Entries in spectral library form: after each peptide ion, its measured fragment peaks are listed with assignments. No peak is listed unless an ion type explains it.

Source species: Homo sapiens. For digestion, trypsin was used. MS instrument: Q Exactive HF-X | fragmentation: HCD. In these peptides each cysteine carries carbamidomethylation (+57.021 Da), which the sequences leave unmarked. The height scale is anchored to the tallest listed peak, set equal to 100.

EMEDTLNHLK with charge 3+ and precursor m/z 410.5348
102.056	81	a1
104.054	39	M immonium
110.072	39	H immonium
129.103	61	y1-H2O
130.087	56	y1-NH3
147.113	95	y1
233.097	47	a2
243.080	34	b2-H2O
260.198	89	y2
312.698	20	y5^2
346.126	43	internal-EDT
363.220	36	y6^2
365.193	50	internal-LNH
397.259	40	y3
420.735	46	y7^2
476.250	100	y8-H2O^2
494.276	27	y4-NH3
511.302	79	y4
624.385	47	y5
725.431	27	y6
ID confidence: near certain